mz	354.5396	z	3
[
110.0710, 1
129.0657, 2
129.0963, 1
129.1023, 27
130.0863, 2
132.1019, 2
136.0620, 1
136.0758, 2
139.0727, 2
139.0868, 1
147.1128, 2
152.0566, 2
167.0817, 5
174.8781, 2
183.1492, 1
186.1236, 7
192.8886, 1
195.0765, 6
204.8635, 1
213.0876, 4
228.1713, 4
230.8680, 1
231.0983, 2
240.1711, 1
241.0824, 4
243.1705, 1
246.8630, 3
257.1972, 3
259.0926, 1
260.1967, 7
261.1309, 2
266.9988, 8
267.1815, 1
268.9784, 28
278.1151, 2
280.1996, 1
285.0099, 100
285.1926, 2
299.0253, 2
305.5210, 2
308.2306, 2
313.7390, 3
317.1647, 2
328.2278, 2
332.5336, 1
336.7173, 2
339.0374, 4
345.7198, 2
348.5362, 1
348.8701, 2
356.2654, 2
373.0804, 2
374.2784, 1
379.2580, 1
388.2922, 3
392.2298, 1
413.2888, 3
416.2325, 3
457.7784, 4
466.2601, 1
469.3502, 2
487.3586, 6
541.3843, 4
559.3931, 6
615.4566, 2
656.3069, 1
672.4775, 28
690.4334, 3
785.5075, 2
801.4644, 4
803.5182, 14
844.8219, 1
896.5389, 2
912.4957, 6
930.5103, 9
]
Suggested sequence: EEMGKVKKI, probability 99%
Formula: C46H84N12O14S | Calculated monoisotopic mass: 1060.5951 Da | Precursor mass error: +1.8 ppm | Bond coverage: 7 of 8 | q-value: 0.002 | Source protein: UMP-CMP kinase (CMPK1, P30085) | Protein positions: 167-175 | Neutral mass: 1060.597 Da
Interpreted peaks: [(132.1019, "y1"), (231.0983, "a2"), (241.0824, "b2-H2O"), (243.1705, "y2-NH3"), (259.0926, "b2"), (260.1967, "y2"), (285.1926, "internal GKV"), (308.2306, "y5++"), (317.1647, "internal MGK"), (328.2278, "y6-NH3++"), (348.5362, "precursor-H2O+++"), (356.2654, "internal KVK"), (388.2922, "y3"), (413.2888, "internal GKVK"), (416.2325, "internal MGKV"), (457.7784, "y8-H2O++"), (469.3502, "y4-H2O"), (487.3586, "y4"), (615.4566, "y5"), (656.3069, "b6-H2O"), (672.4775, "y6"), (803.5182, "y7"), (912.4957, "b8-H2O"), (930.5103, "b8")]

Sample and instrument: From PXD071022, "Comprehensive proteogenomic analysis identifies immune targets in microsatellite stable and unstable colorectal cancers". Sample organism: Homo sapiens. Conditions of this sample: material: primary tumor tissue (large intestine); clinical group: colorectal adenocarcinoma; extract: HLA class I peptides (W6/32 immunoprecipitation). These peptides were analyzed without prior protease digestion. Measured on Orbitrap Ascend.